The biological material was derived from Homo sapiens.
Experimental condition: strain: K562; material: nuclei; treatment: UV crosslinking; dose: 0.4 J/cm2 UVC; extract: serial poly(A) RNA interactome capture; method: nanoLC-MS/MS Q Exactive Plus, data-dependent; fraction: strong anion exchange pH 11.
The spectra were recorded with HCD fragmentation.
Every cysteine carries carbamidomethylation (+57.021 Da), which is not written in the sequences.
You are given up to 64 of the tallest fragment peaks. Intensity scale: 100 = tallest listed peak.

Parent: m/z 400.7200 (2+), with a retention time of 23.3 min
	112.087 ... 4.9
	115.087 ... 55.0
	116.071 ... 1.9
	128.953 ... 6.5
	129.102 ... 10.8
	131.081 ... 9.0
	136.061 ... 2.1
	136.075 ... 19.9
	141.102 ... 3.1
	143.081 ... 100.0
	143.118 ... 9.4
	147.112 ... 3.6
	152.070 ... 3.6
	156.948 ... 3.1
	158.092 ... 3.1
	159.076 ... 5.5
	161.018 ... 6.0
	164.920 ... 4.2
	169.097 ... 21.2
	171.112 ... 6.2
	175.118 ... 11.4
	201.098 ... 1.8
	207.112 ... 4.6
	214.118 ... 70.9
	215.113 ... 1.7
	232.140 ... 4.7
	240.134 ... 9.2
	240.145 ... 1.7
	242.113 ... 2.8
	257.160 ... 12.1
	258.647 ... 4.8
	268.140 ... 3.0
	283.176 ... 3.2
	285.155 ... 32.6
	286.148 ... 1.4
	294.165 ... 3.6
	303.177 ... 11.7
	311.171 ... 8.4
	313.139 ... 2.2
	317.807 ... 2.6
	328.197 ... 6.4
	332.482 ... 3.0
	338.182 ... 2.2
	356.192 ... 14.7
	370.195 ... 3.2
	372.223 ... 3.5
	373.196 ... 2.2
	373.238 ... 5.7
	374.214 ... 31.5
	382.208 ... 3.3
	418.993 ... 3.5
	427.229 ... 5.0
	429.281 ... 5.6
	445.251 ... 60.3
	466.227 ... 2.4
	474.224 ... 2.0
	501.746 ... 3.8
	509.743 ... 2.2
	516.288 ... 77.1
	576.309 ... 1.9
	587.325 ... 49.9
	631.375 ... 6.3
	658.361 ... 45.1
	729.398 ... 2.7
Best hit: AAAAAAAAGR
Confidence in the match: very high, 99%
Formula: C32H57N13O11 | Theoretical neutral mass: 799.4300 Da | Mass error: -5.7 ppm | Matched intensity: 75% | Bond coverage: 9 of 9 | Order not fixed by the main ion series: none
Labelled peaks:
mz,ion
112.087,R-NH3 immonium
115.087,a2+
143.081,b2+
158.092,y1-NH3+
175.118,y1+
214.118,b3+
215.113,y2-NH3+
232.140,y2+
257.160,a4+
258.647,y6++
285.155,b4+
286.148,y3-NH3+
294.165,y7++
303.177,y3+
328.197,a5+
338.182,b5-H2O+
356.192,b5+
374.214,y4+
427.229,b6+
445.251,y5+
516.288,y6+
587.325,y7+
658.361,y8+
729.398,y9+